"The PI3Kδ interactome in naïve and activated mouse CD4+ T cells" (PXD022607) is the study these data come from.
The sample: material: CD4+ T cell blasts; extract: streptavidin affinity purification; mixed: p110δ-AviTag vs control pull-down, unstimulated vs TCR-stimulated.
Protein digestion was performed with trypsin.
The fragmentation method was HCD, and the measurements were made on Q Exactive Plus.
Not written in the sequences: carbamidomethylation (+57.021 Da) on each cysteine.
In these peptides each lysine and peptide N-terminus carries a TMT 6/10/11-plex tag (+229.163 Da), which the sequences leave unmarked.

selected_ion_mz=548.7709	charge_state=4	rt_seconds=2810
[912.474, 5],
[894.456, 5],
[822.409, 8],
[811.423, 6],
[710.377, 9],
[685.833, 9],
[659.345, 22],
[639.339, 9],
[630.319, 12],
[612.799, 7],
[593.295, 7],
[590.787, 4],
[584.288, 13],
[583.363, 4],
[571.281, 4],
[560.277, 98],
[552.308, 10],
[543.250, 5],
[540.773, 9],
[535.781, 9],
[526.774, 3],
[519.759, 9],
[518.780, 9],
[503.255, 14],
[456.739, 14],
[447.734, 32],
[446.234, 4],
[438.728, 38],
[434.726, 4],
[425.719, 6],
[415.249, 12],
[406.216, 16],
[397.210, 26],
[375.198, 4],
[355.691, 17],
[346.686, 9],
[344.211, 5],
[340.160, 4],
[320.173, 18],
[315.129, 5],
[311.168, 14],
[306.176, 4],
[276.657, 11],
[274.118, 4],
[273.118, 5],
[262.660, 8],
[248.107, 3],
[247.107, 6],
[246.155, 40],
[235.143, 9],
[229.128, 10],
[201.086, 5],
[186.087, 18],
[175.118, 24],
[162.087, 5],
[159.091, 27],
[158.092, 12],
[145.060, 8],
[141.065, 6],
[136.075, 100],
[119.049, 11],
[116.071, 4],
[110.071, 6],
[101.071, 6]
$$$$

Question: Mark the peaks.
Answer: 175.118 is y1; 246.155 is y2; 375.198 is y3; 446.234 is y4; 503.255 is y5; 560.277 is y6; 659.345 is y7; 822.409 is y8; 344.211 is b1; 415.249 is b2; 552.308 is b3; 276.657 is b3(2+); 639.339 is b4; 320.173 is b4(2+); 710.377 is b5; 355.691 is b5(2+); 811.423 is b6; 406.216 is b6(2+); 912.474 is b7; 456.739 is b7(2+); 593.295 is b9(2+); 685.833 is b11(2+); 158.092 is y1-NH3; 229.128 is y2-NH3; 543.250 is y6-NH3; 311.168 is b4-H2O(2+); 346.686 is b5-H2O(2+); 397.210 is b6-H2O(2+); 894.456 is b7-H2O; 447.734 is b7-H2O(2+); 540.773 is b8-H2O(2+); 584.288 is b9-H2O(2+); 612.799 is b10-H2O(2+); 145.060 is SG internal; 186.087 is GQ internal; 201.086 is AE internal; 273.118 is SGQ internal; 274.118 is WS internal; 315.129 is GGAE internal; 101.071 is immonium Q; 110.071 is immonium H; 136.075 is immonium Y; 159.091 is immonium W

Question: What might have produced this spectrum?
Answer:
#1 NAHSATTWSGQYVGGAEAR (confidence 99%)

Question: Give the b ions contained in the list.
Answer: b1, b2, b3, b4, b5, b6, b7, b9 and b11.

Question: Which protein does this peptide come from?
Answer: Streptavidin (P22629, Streptomyces avidinii), residues 109 to 127.